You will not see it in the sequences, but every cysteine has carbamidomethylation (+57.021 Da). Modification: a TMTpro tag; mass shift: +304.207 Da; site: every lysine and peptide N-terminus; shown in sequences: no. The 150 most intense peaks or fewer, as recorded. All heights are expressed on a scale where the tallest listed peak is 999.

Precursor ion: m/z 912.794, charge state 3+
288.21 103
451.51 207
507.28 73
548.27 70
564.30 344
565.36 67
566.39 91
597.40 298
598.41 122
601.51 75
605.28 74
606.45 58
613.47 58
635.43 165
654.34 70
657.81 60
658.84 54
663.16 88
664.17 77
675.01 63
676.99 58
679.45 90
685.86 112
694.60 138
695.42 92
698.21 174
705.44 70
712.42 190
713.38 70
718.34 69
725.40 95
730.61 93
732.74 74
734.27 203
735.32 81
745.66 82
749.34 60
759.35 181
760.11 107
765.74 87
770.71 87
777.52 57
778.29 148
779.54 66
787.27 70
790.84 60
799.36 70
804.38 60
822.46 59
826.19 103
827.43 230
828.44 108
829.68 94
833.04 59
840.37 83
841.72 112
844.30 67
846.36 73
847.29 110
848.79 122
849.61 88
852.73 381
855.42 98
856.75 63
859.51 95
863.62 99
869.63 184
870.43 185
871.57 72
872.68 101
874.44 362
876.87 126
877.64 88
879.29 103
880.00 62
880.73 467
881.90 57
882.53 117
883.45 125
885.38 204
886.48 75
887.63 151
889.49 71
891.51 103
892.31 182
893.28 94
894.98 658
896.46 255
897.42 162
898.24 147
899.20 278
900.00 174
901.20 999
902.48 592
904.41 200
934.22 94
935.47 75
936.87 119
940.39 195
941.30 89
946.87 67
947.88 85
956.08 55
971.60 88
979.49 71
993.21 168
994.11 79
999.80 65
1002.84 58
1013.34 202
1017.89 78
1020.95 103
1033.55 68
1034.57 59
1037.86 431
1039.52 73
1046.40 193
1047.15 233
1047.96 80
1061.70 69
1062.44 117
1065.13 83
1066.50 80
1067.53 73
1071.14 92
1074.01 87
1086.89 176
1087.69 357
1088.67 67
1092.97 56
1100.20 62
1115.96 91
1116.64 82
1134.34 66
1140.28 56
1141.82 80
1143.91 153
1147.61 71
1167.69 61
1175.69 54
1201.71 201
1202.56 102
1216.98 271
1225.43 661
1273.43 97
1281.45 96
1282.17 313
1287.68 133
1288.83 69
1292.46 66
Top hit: YLMDPDTFTFNFNNDPLVLR, probability 0.90
Monoisotopic mass: 2735.3590 Da
Bond coverage: 9 of 19
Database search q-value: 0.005
Observed mass: 2735.360 Da
Residues whose order the peaks leave open: Y1-D4, P5-D6, T7-F8, N13-D15, P16-V18, L19-R20
Matched peaks: y2 (288.21) | y5 (597.40) | y5 M+1 (598.41) | y10^2 (601.51) | y11^2 (675.01) | y6 or b3 (712.42) | y12^2 (725.40) | b4 (827.43) | b4 M+1 (828.44) | b12^2 (899.20) | y8 (940.39) | y8 M+1 (941.30) | y17^2 or b14^2 (1013.34) | b6 (1039.52) | y9 (1087.69) | y9 M+1 (1088.67) | y10 (1201.71) | y10 M+1 (1202.56) | b18^2 (1225.43) | b8 (1287.68) | b8 M+1 (1288.83)

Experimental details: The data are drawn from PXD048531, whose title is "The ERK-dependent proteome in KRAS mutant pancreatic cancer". organism=Homo sapiens. Experimental condition: material: cultured cells; health: pancreatic ductal adenocarcinoma (KRAS mutant); extract: total peptides (global proteome); multiplexed conditions: SCH772984 1 uM vs vehicle (DMSO), 1 h and 24 h; fraction: 15. Proteolysis: trypsin. Precursors were fragmented using CID; instrument: Orbitrap Fusion Lumos. MS2 resolution: low (0.5 m/z tolerance).